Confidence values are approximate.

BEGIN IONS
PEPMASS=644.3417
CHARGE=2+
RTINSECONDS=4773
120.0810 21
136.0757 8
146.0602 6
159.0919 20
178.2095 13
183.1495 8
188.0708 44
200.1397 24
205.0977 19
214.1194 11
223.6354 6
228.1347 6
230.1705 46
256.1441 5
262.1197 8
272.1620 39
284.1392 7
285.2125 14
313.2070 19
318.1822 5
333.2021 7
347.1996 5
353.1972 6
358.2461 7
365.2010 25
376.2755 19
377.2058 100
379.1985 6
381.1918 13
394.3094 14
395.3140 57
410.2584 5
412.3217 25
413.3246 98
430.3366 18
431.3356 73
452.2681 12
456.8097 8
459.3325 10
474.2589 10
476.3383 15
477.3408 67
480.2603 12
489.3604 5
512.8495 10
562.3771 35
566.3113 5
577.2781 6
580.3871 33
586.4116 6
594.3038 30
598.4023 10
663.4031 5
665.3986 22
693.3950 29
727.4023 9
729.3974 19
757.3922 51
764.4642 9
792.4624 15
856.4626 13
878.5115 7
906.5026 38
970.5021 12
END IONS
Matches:
1. [TMT6plex]-M[Oxidation]PPWVNIW: 99%
Mods: a TMT 6/10/11-plex tag on the N-terminus and oxidation on M1 | Elemental formula: C60[13C]4H91N12[15N]O13S | Monoisotopic mass: 1286.6685 Da | Mass error: +0.3 ppm | Backbone bonds with an ion: 6 of 7 | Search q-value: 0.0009 | Organism: Mus musculus | Cleavage: one end was not made by the enzyme | Residues the ladder does not order: P3-W4
Matched peaks:
159.0919 Imm-W
205.0977 y(1)
230.1705 cleaved tag
318.1822 y(2)
377.2058 b(1)
410.2584 b(2)-CH4SO
474.2589 b(2)
693.3950 b(4)-CH4SO
729.3974 a(4)
757.3922 b(4)
792.4624 b(5)-CH4SO
856.4626 b(5)
906.5026 b(6)-CH4SO
970.5021 b(6)

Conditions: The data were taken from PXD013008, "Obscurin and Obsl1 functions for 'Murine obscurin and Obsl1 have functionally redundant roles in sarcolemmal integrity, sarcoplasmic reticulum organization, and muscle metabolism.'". Sampled organism(s): Mus musculus. Sample conditions: run type: fraction series; material: soleus muscle. The protein sample was treated with trypsin for digestion. The instrument in this experiment was LTQ Orbitrap Elite; ions were fragmented by HCD.